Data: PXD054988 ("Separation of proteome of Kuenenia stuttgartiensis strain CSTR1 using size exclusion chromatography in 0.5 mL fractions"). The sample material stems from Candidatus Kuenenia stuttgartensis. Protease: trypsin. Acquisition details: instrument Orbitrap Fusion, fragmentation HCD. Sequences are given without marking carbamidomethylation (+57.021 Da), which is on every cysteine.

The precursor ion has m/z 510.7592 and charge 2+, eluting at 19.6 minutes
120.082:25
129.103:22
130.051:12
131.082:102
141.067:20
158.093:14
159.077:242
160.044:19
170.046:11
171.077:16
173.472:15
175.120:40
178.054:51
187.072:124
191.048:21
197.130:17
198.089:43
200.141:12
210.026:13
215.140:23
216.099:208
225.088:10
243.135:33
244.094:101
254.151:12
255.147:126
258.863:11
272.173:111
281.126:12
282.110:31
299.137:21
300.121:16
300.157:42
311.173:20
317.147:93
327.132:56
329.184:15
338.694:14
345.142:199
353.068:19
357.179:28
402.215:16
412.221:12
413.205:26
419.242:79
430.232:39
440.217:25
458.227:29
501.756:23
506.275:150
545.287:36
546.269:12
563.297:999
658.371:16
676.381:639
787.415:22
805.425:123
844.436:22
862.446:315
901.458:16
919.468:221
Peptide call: TGGELGSFPR
ID confidence: near certain
PTMs: none
Molecular formula: C44H69N13O15
Theoretical neutral mass: 1019.5036 Da
Share of listed intensity explained: 91%
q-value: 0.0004
Measured neutral mass: 1019.504 Da
Stretches of unproven order: none
Assignments:
120.082 → F immonium
131.082 → a2
141.067 → b2-H2O
158.093 → y1-NH3
159.077 → b2
175.120 → y1
187.072 → internal GE
198.089 → b3-H2O
215.140 → internal EL-CO
216.099 → b3
243.135 → internal EL
244.094 → internal GGE
255.147 → y2-NH3
272.173 → y2
300.157 → internal GEL
317.147 → a4
327.132 → b4-H2O
338.694 → y6^2
345.142 → b4
357.179 → internal GGEL
402.215 → y3-NH3
419.242 → y3
430.232 → a5
440.217 → b5-H2O
458.227 → b5
501.756 → prec-H2O^2
506.275 → y4
545.287 → y5-H2O
546.269 → y5-NH3
563.297 → y5
658.371 → y6-H2O
676.381 → y6
787.415 → y7-H2O
805.425 → y7
844.436 → y8-H2O
862.446 → y8
901.458 → y9-H2O
919.468 → y9